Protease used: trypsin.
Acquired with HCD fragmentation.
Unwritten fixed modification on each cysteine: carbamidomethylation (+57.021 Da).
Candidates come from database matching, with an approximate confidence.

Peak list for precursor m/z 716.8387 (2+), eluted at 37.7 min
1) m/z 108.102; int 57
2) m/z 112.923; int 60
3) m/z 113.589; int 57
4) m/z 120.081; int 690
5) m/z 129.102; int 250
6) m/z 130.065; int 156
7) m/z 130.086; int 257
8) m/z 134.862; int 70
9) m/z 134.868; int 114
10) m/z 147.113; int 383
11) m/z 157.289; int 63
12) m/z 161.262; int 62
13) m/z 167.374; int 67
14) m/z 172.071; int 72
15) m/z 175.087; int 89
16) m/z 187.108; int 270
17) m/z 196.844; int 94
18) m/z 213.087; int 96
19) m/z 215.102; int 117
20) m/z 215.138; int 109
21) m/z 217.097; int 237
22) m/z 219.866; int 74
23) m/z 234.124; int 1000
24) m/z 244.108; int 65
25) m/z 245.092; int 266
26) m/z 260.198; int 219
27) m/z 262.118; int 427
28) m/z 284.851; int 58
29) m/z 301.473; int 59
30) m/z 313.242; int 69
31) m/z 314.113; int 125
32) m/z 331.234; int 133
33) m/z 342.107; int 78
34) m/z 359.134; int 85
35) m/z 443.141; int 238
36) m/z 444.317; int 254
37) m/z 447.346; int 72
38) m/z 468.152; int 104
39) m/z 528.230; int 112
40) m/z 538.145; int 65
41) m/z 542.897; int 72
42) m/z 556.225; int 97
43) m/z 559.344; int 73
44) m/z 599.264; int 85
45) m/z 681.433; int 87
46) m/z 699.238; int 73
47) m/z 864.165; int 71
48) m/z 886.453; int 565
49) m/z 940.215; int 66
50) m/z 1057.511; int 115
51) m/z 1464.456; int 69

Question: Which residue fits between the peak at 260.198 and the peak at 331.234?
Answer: The gap equals 71.036 and corresponds to alanine (A), which has a residue mass of 71.037.

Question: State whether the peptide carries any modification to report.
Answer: No, none.

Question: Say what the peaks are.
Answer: 147.11 [y1 +K]; 260.20 [y2 +L]; 331.23 [y3 +A]; 444.32 [y4 +L]; 559.34 [y5 +D]; 886.45 [y8 +PDD]; 1057.51 [y10 +GN]; 262.12 [b2 +NF]; 129.10 [y1-H2O]; 130.09 [y1-NH3]; 244.11 [b2-H2O]; 245.09 [b2-NH3]; 359.13 [b3-NH3]; 234.12 [a2]; 172.07 [internal-NG]; 213.09 [internal-PD]; 443.14 [internal-PDDD]; 556.23 [internal-PDDDL]; 120.08 [F immonium]

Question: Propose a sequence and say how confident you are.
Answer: NFNGNPDDDLALK
Confidence in the match: 99%

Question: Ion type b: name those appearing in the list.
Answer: b2.

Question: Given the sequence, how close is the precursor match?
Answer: Taking 716.8388 as the calculated m/z, the error equals -0.1 ppm.

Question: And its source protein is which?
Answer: Mucin-2 (Fcgbp, E9Q9C6), residues 589 to 601.

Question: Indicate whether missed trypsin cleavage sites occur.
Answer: None present.